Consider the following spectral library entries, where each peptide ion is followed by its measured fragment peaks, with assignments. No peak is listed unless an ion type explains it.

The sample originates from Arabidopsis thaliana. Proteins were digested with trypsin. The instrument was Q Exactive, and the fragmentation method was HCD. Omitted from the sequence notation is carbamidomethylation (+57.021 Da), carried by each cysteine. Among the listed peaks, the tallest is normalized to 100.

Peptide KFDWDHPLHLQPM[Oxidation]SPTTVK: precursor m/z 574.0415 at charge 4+
348.201:6 [int HPL] 406.729:9 [y8-CH4SO++] 438.728:100 [y8++] 473.238:59 [b11+++] 493.754:9 [y9-H2O++] 534.620:7 [y14+++] 545.329:25 [y5] 554.605:12 [b13+++] 554.937:15 [b13+++ isotope] 558.044:20 [parent-CH4SO++++]
558.292:35 [parent-CH4SO++++ isotope] 569.538:18 [parent-H2O++++] 569.787:69 [parent-NH3++++] 570.035:32 [parent-NH3++++ isotope] 580.267:15 [b9-NH3++] 588.783:41 [b9++] 589.343:7 [int PLHLQ] 632.363:30 [y6] 645.327:31 [b10++] 673.333:8 [y17+++]
692.306:11 [b5] 700.842:13 [b11-NH3++] 709.352:58 [b11++] 722.355:14 [y18+++] 732.897:20 [y13++] 812.454:26 [y8-CH4SO] 829.359:12 [b6] 876.448:71 [y8]
Reliability: 99%

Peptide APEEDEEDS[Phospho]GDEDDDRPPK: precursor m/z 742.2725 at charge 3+
169.097:16 [b2] 199.108:6 [int PE-CO] 227.103:11 [int PE] 244.166:3 [y2] 245.077:5 [int ED] 249.163:11 [y4++] 298.140:8 [b3] 306.677:5 [y5++] 341.218:12 [y3] 356.145:6 [int PEE]
364.190:5 [y6++] 421.703:5 [y7++] 427.182:6 [b4] 471.172:5 [int PEED] 477.219:7 [y8-H2O++] 486.224:11 [y8++] 497.320:6 [y4] 542.209:4 [b5] 572.249:7 [y10++] 606.761:5 [y11-H3PO4++]
612.345:6 [y5] 655.748:5 [y11++] 664.272:11 [y12-H3PO4++] 671.254:3 [b6] 709.613:100 [parent-H3PO4+++] 713.257:4 [y12++] 718.594:46 [y18+++] 727.375:8 [y6] 728.792:6 [y13-H3PO4++] 736.267:5 [parent-H2O+++]
768.777:3 [y13-H2O++] 793.315:7 [y14-H3PO4++] 800.291:3 [b7] 833.304:3 [y14-H2O++] 842.307:4 [y14++] 842.402:12 [y7] 850.829:12 [y15-H3PO4++] 899.821:6 [y15++] 915.350:16 [y16-H3PO4++] 955.335:4 [y16-H2O++]
964.336:5 [y16++] 971.453:5 [y8] 979.871:21 [y17-H3PO4++] 1019.854:6 [y17-H2O++] 1028.399:4 [y18-H3PO4++] 1028.866:12 [y17++] 1077.390:3 [y18++] 1143.486:3 [y10] 1156.387:4 [b11-H3PO4] 1254.365:3 [b11]
1327.544:4 [y12-H3PO4]
Reliability: 99%

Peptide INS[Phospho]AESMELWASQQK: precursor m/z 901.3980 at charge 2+
211.108:10 [b2-NH3] 228.134:28 [b2] 257.161:7 [y2-H2O] 258.145:11 [y2-NH3] 275.172:19 [y2] 297.156:21 [b3-H3PO4] 368.193:31 [b4-H3PO4] 385.220:6 [y3-H2O] 386.203:8 [y3-NH3] 395.133:11 [b3]
403.230:17 [y3] 482.127:7 [int NS[Phospho]AE] 490.262:73 [y4] 497.236:32 [b5-H3PO4] 561.299:99 [y5] 584.266:14 [b6-H3PO4] 595.213:25 [b5] 715.306:12 [b7-H3PO4] 738.844:21 [y13-H3PO4++] 747.379:99 [y6]
795.865:13 [y14-H3PO4++] 844.346:25 [b8-H3PO4] 852.407:88 [parent-H3PO4++] 860.462:56 [y7] 892.388:11 [parent-H2O++] 892.886:17 [parent-NH3++] 942.329:14 [b8] 957.436:17 [b9-H3PO4] 971.501:6 [y8-H2O] 989.506:60 [y8]
1055.414:12 [b9] 1120.546:41 [y9] 1143.515:12 [b10-H3PO4] 1189.563:6 [y10-H2O] 1207.579:100 [y10] 1214.549:8 [b11-H3PO4] 1241.493:9 [b10] 1312.529:8 [b11] 1318.607:6 [y11-H2O] 1336.622:49 [y11]
1407.659:16 [y12] 1476.681:17 [y13-H3PO4] 1574.658:15 [y13]
Reliability: 99%

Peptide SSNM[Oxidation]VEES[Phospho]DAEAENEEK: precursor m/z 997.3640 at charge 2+
258.144:9 [y2-H2O] 262.086:13 [int NM[Oxidation]] 276.156:25 [y2] 289.114:19 [b3] 387.188:8 [y3-H2O] 405.199:13 [y3] 436.149:56 [b4] 471.218:13 [b5-CH4SO] 490.197:12 [int NM[Oxidation]VE] 507.223:23 [a5]
517.211:7 [b5-H2O] 518.194:9 [b5-NH3] 519.241:52 [y4] 535.219:38 [b5] 648.285:45 [y5] 664.261:15 [b6] 719.320:73 [y6] 793.306:11 [b7] 848.367:28 [y7] 861.345:7 [y15-H3PO4++]
919.402:25 [y8] 948.376:100 [parent-H3PO4++] 965.367:18 [parent-CH4SO++] 988.362:31 [parent-H2O++] 1034.437:14 [y9] 1048.395:8 [b10-H3PO4] 1103.449:20 [y10-H3PO4] 1177.433:15 [b11-H3PO4] 1201.431:31 [y10] 1232.496:55 [y11-H3PO4]
1275.409:10 [b11] 1312.456:12 [y11-H2O] 1330.477:20 [y11] 1361.531:75 [y12-H3PO4] 1377.517:11 [b13-H3PO4] 1441.504:33 [y12-H2O] 1459.510:26 [y12] 1475.489:8 [b13] 1558.589:17 [y13]
Reliability: 99%

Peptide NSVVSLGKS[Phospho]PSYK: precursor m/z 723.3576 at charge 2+
174.087:14 [a2] 187.108:40 [int SV] 202.082:43 [b2] 273.156:13 [a3] 283.140:33 [b3-H2O] 284.125:10 [b3-NH3] 301.151:80 [b3] 310.177:12 [y2] 400.219:16 [b4] 476.250:25 [y4-H2O]
494.261:58 [y4] 523.749:12 [y9++] 563.283:28 [y5-H3PO4] 573.285:15 [y10++] 622.818:13 [y11++] 674.368:100 [parent-H3PO4++] 714.354:16 [parent-H2O++] 714.850:23 [parent-NH3++] 748.400:20 [y7-H3PO4] 846.377:39 [y7]
854.473:15 [b9-H3PO4] 861.483:11 [y8-H3PO4] 948.516:33 [y9-H3PO4] 959.458:18 [y8] 1028.480:9 [y9-H2O] 1046.492:73 [y9] 1047.592:18 [y10-H3PO4] 1145.563:39 [y10]
Reliability: 99%